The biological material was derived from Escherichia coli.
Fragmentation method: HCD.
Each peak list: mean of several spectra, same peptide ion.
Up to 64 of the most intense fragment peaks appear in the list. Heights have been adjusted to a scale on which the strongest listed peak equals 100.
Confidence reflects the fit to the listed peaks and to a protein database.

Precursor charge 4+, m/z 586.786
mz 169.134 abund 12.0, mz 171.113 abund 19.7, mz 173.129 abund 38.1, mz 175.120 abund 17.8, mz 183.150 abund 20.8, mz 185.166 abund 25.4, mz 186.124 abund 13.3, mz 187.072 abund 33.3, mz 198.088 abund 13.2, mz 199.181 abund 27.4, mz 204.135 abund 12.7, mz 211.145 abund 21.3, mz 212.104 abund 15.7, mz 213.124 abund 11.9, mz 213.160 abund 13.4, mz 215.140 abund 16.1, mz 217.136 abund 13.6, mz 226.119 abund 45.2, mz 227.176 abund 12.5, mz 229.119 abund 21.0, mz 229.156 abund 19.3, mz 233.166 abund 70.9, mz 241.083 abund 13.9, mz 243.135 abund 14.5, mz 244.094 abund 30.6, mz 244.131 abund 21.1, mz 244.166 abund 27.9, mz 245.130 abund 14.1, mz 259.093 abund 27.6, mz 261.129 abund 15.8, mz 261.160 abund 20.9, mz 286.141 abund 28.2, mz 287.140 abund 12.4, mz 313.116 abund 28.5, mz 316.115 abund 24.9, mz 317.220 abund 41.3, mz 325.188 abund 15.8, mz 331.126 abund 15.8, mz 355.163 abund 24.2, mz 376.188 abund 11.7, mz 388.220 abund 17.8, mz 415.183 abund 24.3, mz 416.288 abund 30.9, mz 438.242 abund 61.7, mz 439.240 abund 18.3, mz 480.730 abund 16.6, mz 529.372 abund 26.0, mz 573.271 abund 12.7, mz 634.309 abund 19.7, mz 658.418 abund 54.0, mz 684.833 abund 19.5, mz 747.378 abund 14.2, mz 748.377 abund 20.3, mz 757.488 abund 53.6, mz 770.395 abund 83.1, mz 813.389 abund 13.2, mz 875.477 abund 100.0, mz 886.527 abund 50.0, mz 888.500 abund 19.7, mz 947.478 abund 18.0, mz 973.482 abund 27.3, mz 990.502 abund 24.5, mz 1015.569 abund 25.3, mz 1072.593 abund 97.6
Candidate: FIDQSISANTNYDPSRFPSGK [very likely]
PTMs: none; Calculated mass: 2343.1131 Da; Matched intensity: 27%; Order not fixed by the main ion series: F1-I2, Q4-N9, N11-Y12, P14-F17, P18-S19, G20-K21
Annotation: y2 (204.135); y4 (388.220); y8 (875.477); y8(2+) (438.242); y9 (990.502); y11(2+) (634.309); y12(2+) (684.833); b2 (261.160); b3 (376.188); y2-H2O (186.124); y9-NH3 (973.482); b5-H2O (573.271); a2 (233.166); internal-ANT (287.140); internal-DQS-H2O (313.116); internal-DQS (331.126)